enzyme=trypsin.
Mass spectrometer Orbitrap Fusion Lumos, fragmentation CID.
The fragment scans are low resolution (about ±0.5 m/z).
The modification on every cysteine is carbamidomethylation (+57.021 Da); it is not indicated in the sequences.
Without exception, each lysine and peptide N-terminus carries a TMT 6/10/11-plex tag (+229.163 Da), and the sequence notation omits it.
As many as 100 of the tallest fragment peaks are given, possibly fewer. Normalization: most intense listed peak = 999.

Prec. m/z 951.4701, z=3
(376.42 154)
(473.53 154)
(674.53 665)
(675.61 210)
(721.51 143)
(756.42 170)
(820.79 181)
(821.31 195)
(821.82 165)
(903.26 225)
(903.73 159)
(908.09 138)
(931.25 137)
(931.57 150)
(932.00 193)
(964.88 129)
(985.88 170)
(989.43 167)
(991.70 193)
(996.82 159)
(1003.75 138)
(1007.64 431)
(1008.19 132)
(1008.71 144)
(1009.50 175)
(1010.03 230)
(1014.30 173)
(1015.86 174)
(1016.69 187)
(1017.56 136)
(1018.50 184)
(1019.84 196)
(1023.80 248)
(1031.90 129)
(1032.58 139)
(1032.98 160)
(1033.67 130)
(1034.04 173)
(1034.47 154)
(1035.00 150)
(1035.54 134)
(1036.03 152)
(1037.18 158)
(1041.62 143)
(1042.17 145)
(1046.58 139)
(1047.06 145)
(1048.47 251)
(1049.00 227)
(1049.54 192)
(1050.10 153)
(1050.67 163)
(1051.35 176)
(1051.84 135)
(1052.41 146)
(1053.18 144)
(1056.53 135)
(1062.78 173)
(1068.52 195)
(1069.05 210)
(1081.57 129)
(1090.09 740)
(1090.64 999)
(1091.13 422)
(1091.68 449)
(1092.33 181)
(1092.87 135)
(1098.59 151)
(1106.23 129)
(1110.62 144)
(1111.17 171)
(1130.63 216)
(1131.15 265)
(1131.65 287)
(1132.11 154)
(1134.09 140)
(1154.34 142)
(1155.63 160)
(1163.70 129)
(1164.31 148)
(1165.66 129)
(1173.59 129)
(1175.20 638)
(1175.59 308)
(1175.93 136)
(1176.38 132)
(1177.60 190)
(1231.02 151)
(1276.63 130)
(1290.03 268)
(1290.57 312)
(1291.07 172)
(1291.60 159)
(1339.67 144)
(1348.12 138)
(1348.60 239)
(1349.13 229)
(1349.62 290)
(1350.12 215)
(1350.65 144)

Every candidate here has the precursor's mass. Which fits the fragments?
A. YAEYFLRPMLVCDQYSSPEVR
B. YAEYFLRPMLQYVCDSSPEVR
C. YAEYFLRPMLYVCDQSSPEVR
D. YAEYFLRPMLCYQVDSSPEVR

Candidate B, YAEYFLRPMLQYVCDSSPEVR. Matching b and y ions: 11 for A, 13 for B, 11 for C and 11 for D.

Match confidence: confident, 99%
Explained peaks: y6 674.53, y6 iso1 675.61, b4 756.42, b12++ or b5 903.26, b14++ 1032.58, y9 1048.47, y17++ 1049.00, b15++ 1090.09, y18++ 1130.63, b19++ 1290.57, y11 or b20++ 1339.67